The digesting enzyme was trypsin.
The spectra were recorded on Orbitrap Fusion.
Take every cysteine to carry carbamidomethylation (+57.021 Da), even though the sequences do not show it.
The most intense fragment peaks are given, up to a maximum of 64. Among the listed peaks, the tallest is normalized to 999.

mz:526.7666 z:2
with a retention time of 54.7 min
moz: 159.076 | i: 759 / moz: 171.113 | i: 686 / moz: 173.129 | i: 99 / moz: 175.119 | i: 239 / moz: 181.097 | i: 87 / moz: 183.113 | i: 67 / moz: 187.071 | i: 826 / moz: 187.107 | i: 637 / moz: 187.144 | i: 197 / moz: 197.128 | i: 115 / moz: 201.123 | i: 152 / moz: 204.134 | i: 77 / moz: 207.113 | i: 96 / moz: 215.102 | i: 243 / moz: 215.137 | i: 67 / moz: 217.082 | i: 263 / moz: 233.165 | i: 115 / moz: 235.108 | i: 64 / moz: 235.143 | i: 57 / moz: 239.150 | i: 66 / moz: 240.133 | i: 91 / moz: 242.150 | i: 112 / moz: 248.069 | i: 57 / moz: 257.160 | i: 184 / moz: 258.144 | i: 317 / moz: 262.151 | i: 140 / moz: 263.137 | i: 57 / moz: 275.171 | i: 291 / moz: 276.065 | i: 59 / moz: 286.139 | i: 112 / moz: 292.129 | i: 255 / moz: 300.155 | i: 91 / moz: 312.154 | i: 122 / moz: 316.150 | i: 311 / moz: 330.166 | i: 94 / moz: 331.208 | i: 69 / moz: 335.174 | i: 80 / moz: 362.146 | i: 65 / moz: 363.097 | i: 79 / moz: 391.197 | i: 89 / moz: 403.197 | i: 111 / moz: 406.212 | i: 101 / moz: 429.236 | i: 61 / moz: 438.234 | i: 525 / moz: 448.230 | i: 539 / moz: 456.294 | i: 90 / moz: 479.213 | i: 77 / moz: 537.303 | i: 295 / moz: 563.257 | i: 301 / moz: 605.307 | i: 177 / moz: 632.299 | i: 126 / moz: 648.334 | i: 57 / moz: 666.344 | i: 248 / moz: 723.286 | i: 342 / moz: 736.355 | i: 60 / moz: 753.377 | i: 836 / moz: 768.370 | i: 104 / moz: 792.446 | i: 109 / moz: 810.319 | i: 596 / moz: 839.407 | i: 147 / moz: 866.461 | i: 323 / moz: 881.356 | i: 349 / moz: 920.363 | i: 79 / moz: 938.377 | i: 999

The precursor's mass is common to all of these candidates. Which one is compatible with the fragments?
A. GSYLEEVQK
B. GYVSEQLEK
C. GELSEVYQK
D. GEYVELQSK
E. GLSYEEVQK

Candidate C, GELSEVYQK. Counting the matched b and y ions gives 1 for A, 0 for B, 8 for C, 2 for D and 3 for E.

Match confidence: 99%
Peak identities:
275.171,y2
438.234,y3
537.303,y4
666.344,y5
753.377,y6
866.461,y7
187.071,b2
300.155,b3
257.160,y2-H2O
258.144,y2-NH3
648.334,y5-H2O
736.355,y6-NH3
159.076,a2
312.154,int. ELS-H2O
316.150,int. SEV
330.166,int. ELS
391.197,int. VYQ
429.236,int. LSEV
479.213,int. SEVY
Likely interfering peptide: LGASCDWSR/2 at m/z 526.23, with b2 171.113, y1 175.119, b3 242.150, y2 262.151, y3 448.230, y4 563.257, y5 723.286, y6 810.319, y7 881.356, y8 938.377